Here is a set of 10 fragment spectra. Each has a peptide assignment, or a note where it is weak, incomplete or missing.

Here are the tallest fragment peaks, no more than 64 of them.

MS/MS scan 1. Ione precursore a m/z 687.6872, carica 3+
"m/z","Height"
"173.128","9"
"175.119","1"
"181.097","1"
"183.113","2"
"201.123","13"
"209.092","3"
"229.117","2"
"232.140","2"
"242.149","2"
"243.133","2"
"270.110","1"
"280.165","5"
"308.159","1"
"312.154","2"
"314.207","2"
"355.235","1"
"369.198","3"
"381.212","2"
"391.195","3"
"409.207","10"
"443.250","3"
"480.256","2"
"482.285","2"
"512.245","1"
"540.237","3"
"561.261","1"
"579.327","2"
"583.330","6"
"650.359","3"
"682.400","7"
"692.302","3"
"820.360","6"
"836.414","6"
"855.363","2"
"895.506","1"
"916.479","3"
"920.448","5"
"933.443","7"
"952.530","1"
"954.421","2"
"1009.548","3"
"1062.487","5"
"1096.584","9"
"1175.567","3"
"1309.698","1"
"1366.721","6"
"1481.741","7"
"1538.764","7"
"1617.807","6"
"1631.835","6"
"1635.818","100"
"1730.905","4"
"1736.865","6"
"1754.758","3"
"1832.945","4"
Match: QPVTPGN(deam)GGGVSGGGGVVTLHGR (confidence 0.98)
Chemical formula: C86H141N29O30
Matched intensity: 69%
Protein match: AT-hook motif nuclear-localized protein 27 (AHL27, Q9S7C9)
Organism: Arabidopsis thaliana
Assignments: 1635.818 [y19+] | 201.123 [int(VT)] | 409.207 [b4-NH3+] | 173.128 [int(VT-CO)] | 1096.584 [y12+] | 682.400 [y6+] | 1538.764 [y18+] | 1481.741 [y17+] | 1617.807 [y19-H2O+] | 1736.865 [y20+] | 583.330 [y5+] | 1366.721 [y16+] | 369.198 [y3+] | 1009.548 [y11+] | 209.092 [b2-NH3+] | 314.207 [int(VTL)] | 482.285 [y4+] | 183.113 [int(VT-H2O)] | 232.140 [y2+] | 1309.698 [y15+] | 895.506 [y9+] | 952.530 [y10+] | 175.119 [y1+] | 308.159 [b3-NH3+] | 270.110 [int(PGN(deam))]

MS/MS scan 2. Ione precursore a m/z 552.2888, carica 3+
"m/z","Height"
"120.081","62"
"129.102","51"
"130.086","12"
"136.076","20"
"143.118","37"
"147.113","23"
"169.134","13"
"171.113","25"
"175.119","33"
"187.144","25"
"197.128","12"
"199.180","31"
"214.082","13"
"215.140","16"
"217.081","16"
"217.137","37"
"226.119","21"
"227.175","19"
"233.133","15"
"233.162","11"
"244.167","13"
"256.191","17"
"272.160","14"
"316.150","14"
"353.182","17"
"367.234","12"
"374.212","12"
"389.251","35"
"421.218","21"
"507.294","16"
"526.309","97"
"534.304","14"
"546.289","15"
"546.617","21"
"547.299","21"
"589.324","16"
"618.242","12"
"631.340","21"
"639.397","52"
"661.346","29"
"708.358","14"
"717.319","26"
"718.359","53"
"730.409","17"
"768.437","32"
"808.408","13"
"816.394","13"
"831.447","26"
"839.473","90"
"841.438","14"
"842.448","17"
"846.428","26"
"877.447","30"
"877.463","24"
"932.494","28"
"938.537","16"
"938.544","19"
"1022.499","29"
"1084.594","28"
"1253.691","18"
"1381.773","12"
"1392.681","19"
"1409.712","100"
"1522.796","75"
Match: (fo)-MNKSEVVAEIHTLR (confidence 0.75); alternatively MNKS(fo)EVVAEIHTLR (confidence 0.05)
The doubt is over which residue is modified.
Assignments, taking the likeliest candidate: 526.309 [y4+] | 839.473 [y7+] | 639.397 [y5+] | 389.251 [y3+] | 175.119 [y1+] | 768.437 [y6+] | 717.319 [b6+] | 546.617 [precursor-NH3+++] | 938.544 [y8+] | 1253.691 [y11+] | 546.289 [precursor-H2O+++] | 316.150 [int(SEV)] | 816.394 [b7+] | 1381.773 [y12+]

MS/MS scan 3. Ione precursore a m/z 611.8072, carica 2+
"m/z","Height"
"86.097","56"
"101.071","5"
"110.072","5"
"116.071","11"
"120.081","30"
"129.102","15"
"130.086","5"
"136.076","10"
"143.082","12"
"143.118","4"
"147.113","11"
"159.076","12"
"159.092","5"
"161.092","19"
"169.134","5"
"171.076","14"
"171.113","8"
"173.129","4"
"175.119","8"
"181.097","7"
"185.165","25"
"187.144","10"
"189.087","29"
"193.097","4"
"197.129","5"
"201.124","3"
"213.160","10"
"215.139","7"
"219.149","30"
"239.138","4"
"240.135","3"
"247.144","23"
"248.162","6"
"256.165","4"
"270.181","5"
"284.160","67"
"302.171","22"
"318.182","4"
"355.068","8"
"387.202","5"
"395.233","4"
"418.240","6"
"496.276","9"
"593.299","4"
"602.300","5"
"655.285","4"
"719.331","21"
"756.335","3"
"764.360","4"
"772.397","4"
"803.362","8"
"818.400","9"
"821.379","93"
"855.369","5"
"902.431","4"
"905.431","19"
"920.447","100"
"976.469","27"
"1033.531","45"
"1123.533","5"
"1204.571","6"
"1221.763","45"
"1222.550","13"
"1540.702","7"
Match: VFASVS(fo)ADGSVR (confidence 0.85)
Chemical formula: C52H83N15O19
Matched intensity: 19%
Assignments: 219.149 [a2+] | 120.081 [imm. F] | 976.469 [y10+] | 247.144 [b2+] | 719.331 [y7+] | 905.431 [y9+] | 818.400 [y8+] | 175.119 [y1+] | 418.240 [y4+] | 387.202 [b4-H2O+] | 1123.533 [y11+] | 318.182 [b3+]

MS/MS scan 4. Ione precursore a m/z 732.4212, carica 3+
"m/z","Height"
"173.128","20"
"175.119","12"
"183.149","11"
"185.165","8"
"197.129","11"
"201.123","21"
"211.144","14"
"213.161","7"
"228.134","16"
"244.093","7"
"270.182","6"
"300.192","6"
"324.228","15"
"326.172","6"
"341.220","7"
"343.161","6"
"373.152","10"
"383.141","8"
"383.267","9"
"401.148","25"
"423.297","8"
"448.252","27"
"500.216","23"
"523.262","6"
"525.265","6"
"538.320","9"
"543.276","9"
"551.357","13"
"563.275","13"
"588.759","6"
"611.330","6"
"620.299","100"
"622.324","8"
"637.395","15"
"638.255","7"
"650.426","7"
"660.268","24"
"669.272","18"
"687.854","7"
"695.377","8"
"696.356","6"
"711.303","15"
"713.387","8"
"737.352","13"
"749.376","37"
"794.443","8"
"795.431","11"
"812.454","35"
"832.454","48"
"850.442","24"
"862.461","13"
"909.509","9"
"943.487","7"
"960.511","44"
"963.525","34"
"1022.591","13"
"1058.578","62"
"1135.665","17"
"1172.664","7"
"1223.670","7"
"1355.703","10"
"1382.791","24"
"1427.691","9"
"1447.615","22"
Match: SIVNELGVPIIVQVLGDSSVR as its M+1 isotope (confidence 0.99)
Chemical formula: C97H168N26O31
Matched intensity: 58%
Assignments: 620.299 [y6+] | 832.454 [y8+] | 960.511 [y9+] | 812.454 [b8+] | 448.252 [y4+] | 1382.791 [y13+] | 201.123 [b2+] | 173.128 [a2+] | 1135.665 [b11+] | 228.134 [int(VQ)] | 324.228 [int(PII)] | 211.144 [int(PI)] | 551.357 [int(PIIVQ)] | 563.275 [y5+] | 1022.591 [b10+] | 175.119 [y1+] | 197.129 [int(VP)] | 183.149 [int(PI-CO)] | 795.431 [b8-NH3+] | 909.509 [b9+] | 543.276 [b5+] | 695.377 [b7-H2O+] | 794.443 [b8-H2O+] | 185.165 [int(IV-CO)] | 423.297 [int(VPII)] | 713.387 [b7+] | 341.220 [int(IVQ)] | 213.161 [int(IV)] | 244.093 [int(NE)] | 1172.664 [y11+] | 943.487 [y9-NH3+] | 650.426 [int(PIIVQV)] | 300.192 [b3+] | 343.161 [int(VNE)] | 696.356 [b7-NH3+] | 525.265 [b5-H2O+] | 270.182 [int(LGV)]

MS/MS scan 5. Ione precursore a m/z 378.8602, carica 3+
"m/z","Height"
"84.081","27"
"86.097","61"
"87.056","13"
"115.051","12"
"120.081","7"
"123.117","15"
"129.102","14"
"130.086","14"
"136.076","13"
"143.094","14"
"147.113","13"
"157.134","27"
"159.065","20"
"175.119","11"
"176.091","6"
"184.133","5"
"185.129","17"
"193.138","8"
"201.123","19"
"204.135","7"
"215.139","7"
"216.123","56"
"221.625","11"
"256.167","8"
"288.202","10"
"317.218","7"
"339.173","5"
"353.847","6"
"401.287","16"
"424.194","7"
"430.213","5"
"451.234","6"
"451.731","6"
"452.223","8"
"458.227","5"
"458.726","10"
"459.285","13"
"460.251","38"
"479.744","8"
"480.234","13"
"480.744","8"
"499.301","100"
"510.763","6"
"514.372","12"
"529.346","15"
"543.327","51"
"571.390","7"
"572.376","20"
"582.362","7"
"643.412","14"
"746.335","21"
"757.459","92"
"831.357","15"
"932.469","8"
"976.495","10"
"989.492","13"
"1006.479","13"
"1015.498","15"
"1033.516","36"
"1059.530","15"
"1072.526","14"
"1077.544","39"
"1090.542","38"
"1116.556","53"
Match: KM(ox)KEYIIR with a calcium ion in place of two protons (+37.947 Da); the site is not settled (confidence 0.35); alternatively SASSSDPSVLGK (confidence 0.25)
More than one sequence is compatible with the scan.
Assignments, taking the likeliest candidate: 86.097 [imm. L/I] | 84.081 [imm. K-NH3] | 401.287 [y3+] | 136.076 [imm. Y] | 1006.479 [y7+] | 175.119 [y1+] | 288.202 [y2+] | 424.194 [b6++] | 430.213 [y6++]

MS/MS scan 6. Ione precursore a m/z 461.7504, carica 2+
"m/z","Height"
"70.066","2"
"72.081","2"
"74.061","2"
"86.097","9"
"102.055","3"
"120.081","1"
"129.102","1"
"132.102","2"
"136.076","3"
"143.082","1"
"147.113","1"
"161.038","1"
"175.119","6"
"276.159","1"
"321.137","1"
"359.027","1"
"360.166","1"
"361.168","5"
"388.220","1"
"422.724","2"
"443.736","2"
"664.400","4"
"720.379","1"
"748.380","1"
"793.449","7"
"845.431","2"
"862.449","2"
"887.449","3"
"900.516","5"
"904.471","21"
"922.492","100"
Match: none found

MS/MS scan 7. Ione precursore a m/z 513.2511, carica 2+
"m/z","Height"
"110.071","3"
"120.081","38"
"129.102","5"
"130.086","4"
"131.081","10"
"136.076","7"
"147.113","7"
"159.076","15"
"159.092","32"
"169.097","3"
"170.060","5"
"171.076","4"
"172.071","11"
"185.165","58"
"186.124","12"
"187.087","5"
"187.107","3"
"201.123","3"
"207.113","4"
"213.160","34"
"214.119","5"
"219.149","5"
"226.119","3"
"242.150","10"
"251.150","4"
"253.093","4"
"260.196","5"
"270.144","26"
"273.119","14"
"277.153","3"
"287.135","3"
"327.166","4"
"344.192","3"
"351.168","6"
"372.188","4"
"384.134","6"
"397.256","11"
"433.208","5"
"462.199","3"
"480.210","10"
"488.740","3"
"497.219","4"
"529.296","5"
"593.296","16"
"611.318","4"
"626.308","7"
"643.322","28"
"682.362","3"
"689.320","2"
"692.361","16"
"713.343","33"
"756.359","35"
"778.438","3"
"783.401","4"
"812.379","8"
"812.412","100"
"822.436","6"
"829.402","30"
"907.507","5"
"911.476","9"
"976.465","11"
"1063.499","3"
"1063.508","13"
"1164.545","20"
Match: (fo)-AAVYLEM(ox)GK (confidence 0.90)
Chemical formula: C45H72N10O15S
Matched intensity: 23%
Assignments: 756.359 [y6+] | 270.144 [b3+] | 593.296 [y5+] | 692.361 [y6-CH4SO+] | 186.124 [y2-H2O+] | 242.150 [a3+] | 480.210 [y4+] | 147.113 [y1+] | 136.076 [imm. Y] | 351.168 [y3+] | 129.102 [y1-H2O+] | 529.296 [y5-CH4SO+] | 433.208 [b4+] | 130.086 [y1-NH3+] | 171.076 [b2+] | 462.199 [y4-H2O+] | 187.107 [y2-NH3+]

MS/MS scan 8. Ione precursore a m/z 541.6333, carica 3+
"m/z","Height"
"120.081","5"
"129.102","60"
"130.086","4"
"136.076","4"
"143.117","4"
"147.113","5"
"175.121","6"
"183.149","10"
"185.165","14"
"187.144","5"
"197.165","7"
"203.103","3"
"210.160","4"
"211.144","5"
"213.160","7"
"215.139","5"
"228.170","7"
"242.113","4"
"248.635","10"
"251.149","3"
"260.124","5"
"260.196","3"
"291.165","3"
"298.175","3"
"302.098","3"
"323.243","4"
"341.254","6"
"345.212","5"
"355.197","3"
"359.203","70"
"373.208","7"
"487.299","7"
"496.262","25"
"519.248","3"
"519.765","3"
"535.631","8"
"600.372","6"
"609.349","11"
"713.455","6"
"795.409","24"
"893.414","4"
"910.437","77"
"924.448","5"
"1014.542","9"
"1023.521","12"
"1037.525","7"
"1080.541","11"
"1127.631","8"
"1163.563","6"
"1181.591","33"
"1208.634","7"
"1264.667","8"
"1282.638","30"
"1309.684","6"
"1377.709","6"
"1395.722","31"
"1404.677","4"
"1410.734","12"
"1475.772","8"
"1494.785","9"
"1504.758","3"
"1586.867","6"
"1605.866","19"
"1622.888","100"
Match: KVLTTGIN(deam)GELHPSR (confidence 0.99)
Chemical formula: C70H119N21O23
Matched intensity: 72%
Assignments: 1622.888 [precursor+] | 910.437 [y8+] | 359.203 [y3+] | 1181.591 [y11+] | 1395.722 [y13+] | 1282.638 [y12+] | 496.262 [y4+] | 795.409 [y7+] | 185.165 [int(VL-CO)] | 1023.521 [y9+] | 1080.541 [y10+] | 609.349 [y5+] | 248.635 [y4++] | 1494.785 [y14+] | 1014.542 [b10+] | 535.631 [precursor-H2O+++] | 1127.631 [b11+] | 213.160 [int(VL)] | 373.208 [int(LTTG)] | 228.170 [b2+] | 600.372 [b6+] | 1377.709 [y13-H2O+] | 713.455 [b7+] | 341.254 [b3+] | 175.121 [y1+] | 187.144 [int(LT-CO)] | 260.124 [int(TTG)] | 215.139 [int(LT)] | 211.144 [b2-NH3+] | 242.113 [int(TTG-H2O)] | 893.414 [y8-NH3+] | 323.243 [b3-H2O+] | 210.160 [b2-H2O+] | 251.149 [int(LH)] | 302.098 [int(N(deam)GE)] | 203.103 [int(TT)]

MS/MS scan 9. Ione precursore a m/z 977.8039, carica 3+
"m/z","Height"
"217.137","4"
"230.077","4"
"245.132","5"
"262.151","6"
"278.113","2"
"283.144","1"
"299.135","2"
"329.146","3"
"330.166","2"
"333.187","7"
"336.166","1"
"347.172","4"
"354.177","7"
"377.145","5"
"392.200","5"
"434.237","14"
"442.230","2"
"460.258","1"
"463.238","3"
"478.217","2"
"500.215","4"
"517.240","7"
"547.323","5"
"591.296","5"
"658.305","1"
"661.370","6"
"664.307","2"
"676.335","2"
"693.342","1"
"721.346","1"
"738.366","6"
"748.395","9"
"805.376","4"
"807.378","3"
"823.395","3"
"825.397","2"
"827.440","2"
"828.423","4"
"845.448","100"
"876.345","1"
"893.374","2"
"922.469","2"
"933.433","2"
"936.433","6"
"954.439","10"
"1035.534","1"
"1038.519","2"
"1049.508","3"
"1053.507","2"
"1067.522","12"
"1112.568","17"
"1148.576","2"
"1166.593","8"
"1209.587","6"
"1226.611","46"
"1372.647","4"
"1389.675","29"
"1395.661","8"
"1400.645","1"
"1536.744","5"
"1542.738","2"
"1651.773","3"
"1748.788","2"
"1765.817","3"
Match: LMFAQFSELVNDFYNN(-nh3)GLPSNLTASR (confidence 0.70)
Assignments: 845.448 [y8+] | 1226.611 [y12+] | 1389.675 [y13+] | 1112.568 [y11+] | 434.237 [y4+] | 1067.522 [b9+] | 954.439 [b8+] | 748.395 [y7+] | 1395.661 [b12+] | 1166.593 [b10+] | 333.187 [y3+] | 661.370 [y6+] | 936.433 [b8-H2O+] | 262.151 [y2+] | 738.366 [b6+] | 1209.587 [y12-NH3+] | 245.132 [b2+] | 591.296 [b5+] | 1536.744 [y14+] | 547.323 [y5+] | 392.200 [b3+] | 377.145 [int(NDF)] | 217.137 [a2+] | 1372.647 [y13-NH3+] | 347.172 [int(FAQ)] | 230.077 [int(ND)] | 828.423 [y8-NH3+] | 1049.508 [b9-H2O+] | 329.146 [int(VND)] | 1651.773 [y15+] | 463.238 [b4+] | 1765.817 [y16+] | 278.113 [int(YN)] | 1148.576 [b10-H2O+] | 825.397 [b7+] | 827.440 [y8-H2O+] | 1542.738 [b13+] | 442.230 [int(LVND)] | 299.135 [int(PSN)] | 330.166 [int(SEL)] | 1748.788 [y16-NH3+] | 1400.645 [y25-H2O++]

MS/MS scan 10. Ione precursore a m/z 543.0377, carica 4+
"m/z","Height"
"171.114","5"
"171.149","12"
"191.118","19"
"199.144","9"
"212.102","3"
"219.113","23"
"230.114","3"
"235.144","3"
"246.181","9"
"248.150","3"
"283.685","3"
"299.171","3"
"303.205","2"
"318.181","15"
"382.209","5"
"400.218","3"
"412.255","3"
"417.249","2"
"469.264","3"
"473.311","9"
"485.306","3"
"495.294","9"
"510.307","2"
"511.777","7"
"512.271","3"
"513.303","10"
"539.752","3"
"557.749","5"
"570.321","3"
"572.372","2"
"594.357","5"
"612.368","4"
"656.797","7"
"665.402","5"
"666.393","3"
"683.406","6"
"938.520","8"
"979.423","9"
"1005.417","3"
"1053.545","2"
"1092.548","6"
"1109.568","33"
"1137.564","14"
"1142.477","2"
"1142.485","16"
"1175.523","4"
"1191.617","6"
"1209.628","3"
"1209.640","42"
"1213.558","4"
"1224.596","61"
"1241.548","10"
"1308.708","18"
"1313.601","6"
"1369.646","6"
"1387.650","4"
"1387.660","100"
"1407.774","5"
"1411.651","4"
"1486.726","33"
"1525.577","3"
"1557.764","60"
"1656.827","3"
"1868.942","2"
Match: LGIQTVAVYSDADRD(-h2o)SLHVK (confidence 0.40); alternatively LGIQTVAVYSDAD(-h2o)RDSLHVK (confidence 0.40)
The doubt is over which residue is modified.
Assignments, taking the likeliest candidate: 1387.660 [y12+] | 1224.596 [y11+] | 1557.764 [y14+] | 1486.726 [y13+] | 1137.564 [y10+] | 513.303 [b5+] | 246.181 [y2+] | 495.294 [b5-H2O+] | 511.777 [y9++] | 683.406 [b7+] | 1369.646 [y12-H2O+] | 665.402 [b7-H2O+] | 594.357 [b6-H2O+] | 171.114 [b2+] | 612.368 [b6+] | 412.255 [b4+] | 212.102 [int(QT-H2O)] | 400.218 [int(GIQT)] | 1656.827 [y15+] | 299.171 [int(GIQ)] | 230.114 [int(QT)] | 485.306 [a5+]

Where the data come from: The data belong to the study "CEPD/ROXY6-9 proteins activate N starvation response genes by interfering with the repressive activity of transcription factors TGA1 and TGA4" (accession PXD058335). Species: Arabidopsis thaliana. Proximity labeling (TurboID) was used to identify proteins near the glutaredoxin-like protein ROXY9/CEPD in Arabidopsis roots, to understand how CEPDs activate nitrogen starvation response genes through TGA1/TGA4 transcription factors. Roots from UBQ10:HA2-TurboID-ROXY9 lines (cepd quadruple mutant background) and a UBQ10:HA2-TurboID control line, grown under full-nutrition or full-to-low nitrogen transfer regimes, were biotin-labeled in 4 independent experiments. Proteolysis was carried out with trypsin. Instrument | Q Exactive HF. Multiply charged fragments may be listed at their singly charged m/z, since the data were charge-deconvoluted.